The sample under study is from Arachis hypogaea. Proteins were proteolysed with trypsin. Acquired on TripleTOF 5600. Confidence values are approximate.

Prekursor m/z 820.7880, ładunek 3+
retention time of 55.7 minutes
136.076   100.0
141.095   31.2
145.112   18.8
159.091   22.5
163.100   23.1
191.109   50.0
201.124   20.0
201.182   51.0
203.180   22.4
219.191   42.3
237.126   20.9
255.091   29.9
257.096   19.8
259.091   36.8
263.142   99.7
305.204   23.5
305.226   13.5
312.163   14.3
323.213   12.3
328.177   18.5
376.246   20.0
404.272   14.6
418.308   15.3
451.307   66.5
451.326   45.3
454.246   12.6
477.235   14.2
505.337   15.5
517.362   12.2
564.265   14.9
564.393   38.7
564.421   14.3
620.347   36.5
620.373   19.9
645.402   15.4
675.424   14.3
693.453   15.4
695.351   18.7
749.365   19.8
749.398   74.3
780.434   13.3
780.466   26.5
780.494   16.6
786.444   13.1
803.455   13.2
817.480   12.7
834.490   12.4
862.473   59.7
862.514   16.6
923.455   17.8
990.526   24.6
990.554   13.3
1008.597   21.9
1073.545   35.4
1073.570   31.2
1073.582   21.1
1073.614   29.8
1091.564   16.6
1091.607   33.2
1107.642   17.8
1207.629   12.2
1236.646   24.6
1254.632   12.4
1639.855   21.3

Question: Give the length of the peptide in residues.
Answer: 16 residues.

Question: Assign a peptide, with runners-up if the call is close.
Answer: (itraq8)-SLDELQTYVVDISELK(itraq8)
Match confidence: 99%

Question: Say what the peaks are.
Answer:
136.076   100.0 [Imm-Y]
141.095   31.2 [unassigned]
145.112   18.8 [unassigned]
159.091   22.5 [unassigned]
163.100   23.1 [unassigned]
191.109   50.0 [unassigned]
201.124   20.0 [unassigned]
201.182   51.0 [unassigned]
203.180   22.4 [unassigned]
219.191   42.3 [unassigned]
237.126   20.9 [unassigned]
255.091   29.9 [unassigned]
257.096   19.8 [unassigned]
259.091   36.8 [unassigned]
263.142   99.7 [unassigned]
305.204   23.5 [unassigned]
305.226   13.5 [unassigned]
312.163   14.3 [unassigned]
323.213   12.3 [unassigned]
328.177   18.5 [unassigned]
376.246   20.0 [unassigned]
404.272   14.6 [unassigned]
418.308   15.3 [unassigned]
451.307   66.5 [unassigned]
451.326   45.3 [y1]
454.246   12.6 [unassigned]
477.235   14.2 [int YVVD]
505.337   15.5 [b2]
517.362   12.2 [unassigned]
564.265   14.9 [unassigned]
564.393   38.7 [y2]
564.421   14.3 [unassigned]
620.347   36.5 [b3]
620.373   19.9 [unassigned]
645.402   15.4 [unassigned]
675.424   14.3 [y3-18]
693.453   15.4 [y3]
695.351   18.7 [unassigned]
749.365   19.8 [unassigned]
749.398   74.3 [b4]
780.434   13.3 [unassigned]
780.466   26.5 [y4]
780.494   16.6 [unassigned]
786.444   13.1 [unassigned]
803.455   13.2 [unassigned]
817.480   12.7 [unassigned]
834.490   12.4 [a5]
862.473   59.7 [b5]
862.514   16.6 [unassigned]
923.455   17.8 [unassigned]
990.526   24.6 [unassigned]
990.554   13.3 [b6]
1008.597   21.9 [y6]
1073.545   35.4 [unassigned]
1073.570   31.2 [unassigned]
1073.582   21.1 [b7-18]
1073.614   29.8 [unassigned]
1091.564   16.6 [unassigned]
1091.607   33.2 [b7]
1107.642   17.8 [y7]
1207.629   12.2 [unassigned]
1236.646   24.6 [b8-18]
1254.632   12.4 [b8]
1639.855   21.3 [unassigned]

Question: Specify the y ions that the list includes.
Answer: y1, y2, y3, y4, y6 and y7.

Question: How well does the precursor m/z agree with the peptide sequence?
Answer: The expected m/z is 820.7946, making the error -8.1 ppm.

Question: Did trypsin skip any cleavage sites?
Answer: It has none.

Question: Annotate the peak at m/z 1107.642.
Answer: At m/z 1107.642: y7, corresponding to the last 7 residues (VDISELK), charge 1+.